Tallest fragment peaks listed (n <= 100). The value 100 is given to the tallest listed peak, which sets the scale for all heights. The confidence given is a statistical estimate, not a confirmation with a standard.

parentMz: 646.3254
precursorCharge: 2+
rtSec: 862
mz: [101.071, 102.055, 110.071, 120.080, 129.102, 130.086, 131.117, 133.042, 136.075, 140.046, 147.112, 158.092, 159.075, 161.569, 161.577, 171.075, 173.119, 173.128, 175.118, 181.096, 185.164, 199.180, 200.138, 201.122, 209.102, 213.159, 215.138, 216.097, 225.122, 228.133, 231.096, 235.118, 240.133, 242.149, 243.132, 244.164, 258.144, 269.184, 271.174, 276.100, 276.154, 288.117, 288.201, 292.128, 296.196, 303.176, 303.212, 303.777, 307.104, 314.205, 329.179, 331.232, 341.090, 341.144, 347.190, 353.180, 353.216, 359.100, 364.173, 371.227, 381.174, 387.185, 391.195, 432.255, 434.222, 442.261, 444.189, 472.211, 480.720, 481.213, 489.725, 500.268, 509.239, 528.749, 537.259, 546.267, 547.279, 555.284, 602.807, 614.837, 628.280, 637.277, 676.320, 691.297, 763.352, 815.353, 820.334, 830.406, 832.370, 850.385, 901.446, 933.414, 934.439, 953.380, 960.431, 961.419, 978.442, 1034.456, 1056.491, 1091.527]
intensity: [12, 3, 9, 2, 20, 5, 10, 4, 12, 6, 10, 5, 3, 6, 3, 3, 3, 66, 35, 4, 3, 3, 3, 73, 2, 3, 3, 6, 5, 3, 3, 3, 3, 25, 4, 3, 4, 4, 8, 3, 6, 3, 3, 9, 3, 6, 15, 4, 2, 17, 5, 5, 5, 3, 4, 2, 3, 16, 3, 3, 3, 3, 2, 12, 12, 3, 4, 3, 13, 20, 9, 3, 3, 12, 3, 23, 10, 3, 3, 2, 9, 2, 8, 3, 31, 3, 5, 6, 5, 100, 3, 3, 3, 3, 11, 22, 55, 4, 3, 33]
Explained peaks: Imm-Q at 101.071 | Imm-E at 102.055 | y(1)-NH3 at 158.092 | a(2) at 173.128 | y(1) at 175.118 | b(2) at 201.122 | int QS at 216.097 | int EK-H2O at 240.133 | int LQ at 242.149 | int EK at 258.144 | b(3)-H2O at 296.196 | y(2) at 303.212 | b(3) at 314.205 | int LQS at 329.179 | y(3) at 432.255 | b(4) at 442.261 | y(8)-H2O++ at 480.720 | y(8)-NH3++ at 481.213 | y(8)++ at 489.725 | y(9)-H2O++ at 537.259 | y(9)++ at 546.267 | y(4) at 547.279 | y(10)++ at 602.807 | y(5) at 676.320 | y(6) at 763.352 | y(7)-H2O at 832.370 | y(7) at 850.385 | y(8)-H2O at 960.431 | y(8)-NH3 at 961.419 | y(8) at 978.442 | y(9) at 1091.527
Assignment: SLLQSSEDEKR
Estimated confidence: 99%
Competing matches: n/a
PTMs: none | Elemental formula: C52H90N16O22 | Calculated mass: 1290.6416 Da | Precursor error: -4.1 ppm | Share of listed intensity explained: 66% | Cleavages seen: 10 of 10 | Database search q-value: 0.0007 | Measured neutral mass: 1290.636 Da | Residues the ladder does not order: none

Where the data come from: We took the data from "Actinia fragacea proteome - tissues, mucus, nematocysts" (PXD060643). Biological source: Actinia fragacea. Conditions of this sample: extract: SDT buffer protein extract, trypsin digest. Digestion was done with trypsin. Mass spectrometer: Q Exactive HF. Fragmentation method: HCD.